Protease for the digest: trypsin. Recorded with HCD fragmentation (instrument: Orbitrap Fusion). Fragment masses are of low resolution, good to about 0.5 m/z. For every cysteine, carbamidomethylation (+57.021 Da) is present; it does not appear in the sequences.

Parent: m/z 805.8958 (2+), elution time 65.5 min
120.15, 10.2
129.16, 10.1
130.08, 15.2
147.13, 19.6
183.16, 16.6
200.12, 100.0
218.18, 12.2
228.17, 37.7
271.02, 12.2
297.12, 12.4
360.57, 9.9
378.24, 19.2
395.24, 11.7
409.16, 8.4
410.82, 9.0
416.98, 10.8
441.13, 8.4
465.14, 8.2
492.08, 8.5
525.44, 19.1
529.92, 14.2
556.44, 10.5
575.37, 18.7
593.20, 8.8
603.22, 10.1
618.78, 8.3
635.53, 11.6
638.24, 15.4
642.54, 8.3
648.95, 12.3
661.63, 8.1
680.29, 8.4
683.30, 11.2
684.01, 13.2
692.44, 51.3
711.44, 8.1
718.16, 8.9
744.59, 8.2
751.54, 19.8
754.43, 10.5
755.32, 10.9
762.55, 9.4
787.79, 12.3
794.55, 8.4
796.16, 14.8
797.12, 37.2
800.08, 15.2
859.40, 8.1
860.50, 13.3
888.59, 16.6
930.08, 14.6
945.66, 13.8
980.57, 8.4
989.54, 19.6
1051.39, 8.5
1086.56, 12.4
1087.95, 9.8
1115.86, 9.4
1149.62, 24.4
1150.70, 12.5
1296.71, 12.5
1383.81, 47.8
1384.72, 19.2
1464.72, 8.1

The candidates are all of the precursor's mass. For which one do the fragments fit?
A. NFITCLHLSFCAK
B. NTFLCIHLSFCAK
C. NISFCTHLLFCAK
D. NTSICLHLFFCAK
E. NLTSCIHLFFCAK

C

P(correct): 0.99
Identified fragments: 120.15 imm. F; 129.16 y1-H2O; 130.08 y1-NH3; 147.13 y1; 200.12 a2; 218.18 y2; 228.17 b2; 297.12 b3-H2O; 378.24 y3; 525.44 y4; 575.37 y9(2+); 638.24 y5; 648.95 y10(2+); 692.44 y11(2+); 751.54 y6; 797.12 parent-H2O(2+); 860.50 b7; 888.59 y7; 989.54 y8; 1086.56 b9; 1149.62 y9; 1150.70 y9 iso1; 1296.71 y10; 1383.81 y11; 1384.72 y11 iso1; 1464.72 b12